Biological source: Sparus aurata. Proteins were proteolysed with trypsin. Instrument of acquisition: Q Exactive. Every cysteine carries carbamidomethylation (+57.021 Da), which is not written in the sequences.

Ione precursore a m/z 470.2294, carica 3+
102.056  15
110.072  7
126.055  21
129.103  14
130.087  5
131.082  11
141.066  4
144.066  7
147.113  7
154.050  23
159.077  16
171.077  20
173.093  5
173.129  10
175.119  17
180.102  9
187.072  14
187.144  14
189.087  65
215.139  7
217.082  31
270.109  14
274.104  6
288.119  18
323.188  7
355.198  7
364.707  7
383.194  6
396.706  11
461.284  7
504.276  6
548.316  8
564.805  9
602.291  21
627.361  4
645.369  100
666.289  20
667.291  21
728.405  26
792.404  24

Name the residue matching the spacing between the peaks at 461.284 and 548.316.
Observed difference: 87.032. Matching residue: serine (S). Residue mass: 87.032.

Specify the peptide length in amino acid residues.
Residues: 13.

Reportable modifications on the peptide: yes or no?
Yes, it is modified: oxidation on M7.

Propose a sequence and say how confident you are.
SEGETIM(+15.99)PSTGKR
Assignment confidence: 99%

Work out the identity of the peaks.
y6 645.369; a2 189.087; b2 217.082; y7-CH4SO 728.405; y7 792.404; GET internal 288.119; y1 175.119; TG internal 159.077; E immonium 102.056; TI-CO internal 187.144; EG internal 187.072; GET-H2O internal 270.109; TG-CO internal 131.082; y7++ 396.706; y5 548.316; y7-CH4SO++ 364.707; y6++ 323.188; TI internal 215.139; y4 461.284; b3 274.104; TG-H2O internal 141.066; y6-H2O 627.361